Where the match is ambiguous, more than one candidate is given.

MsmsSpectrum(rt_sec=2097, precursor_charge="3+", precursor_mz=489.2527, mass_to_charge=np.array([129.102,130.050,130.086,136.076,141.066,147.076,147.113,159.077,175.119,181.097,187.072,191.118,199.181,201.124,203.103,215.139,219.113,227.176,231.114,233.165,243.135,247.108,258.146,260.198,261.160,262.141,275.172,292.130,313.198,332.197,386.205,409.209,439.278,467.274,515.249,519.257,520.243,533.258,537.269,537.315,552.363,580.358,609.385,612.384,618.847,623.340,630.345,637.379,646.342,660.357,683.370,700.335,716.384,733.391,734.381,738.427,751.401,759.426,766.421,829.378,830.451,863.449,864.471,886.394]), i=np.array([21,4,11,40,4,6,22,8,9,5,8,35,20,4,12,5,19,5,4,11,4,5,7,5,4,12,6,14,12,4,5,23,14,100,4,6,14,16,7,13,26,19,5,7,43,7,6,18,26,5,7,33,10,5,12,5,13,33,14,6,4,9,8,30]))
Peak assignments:
- 147.113: y1
- 262.141: y2
- 409.209: y3
- 537.269: y4
- 700.335: y5
- 829.378: y6
- 886.394: y7
- 313.198: b3
- 467.274: b5
- 580.358: b6
- 637.379: b7
- 766.421: b8
- 129.102: y1-H2O
- 130.086: y1-NH3
- 519.257: y4-H2O
- 520.243: y4-NH3
- 439.278: a5
- 552.363: a6
- 609.385: a7
- 738.427: a8
- 159.077: int. GE-CO
- 187.072: int. GE
- 292.130: int. YQ
- 136.076: Imm-Y
Peptide: RVGPGLGEYQFDK
Est. probability: 99%
Competing matches: nothing close
Stretches of unproven order: R1-G3, P4-G5

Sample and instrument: Enzymatic digestion was performed using trypsin. The mass spectrometer was Orbitrap Fusion Lumos.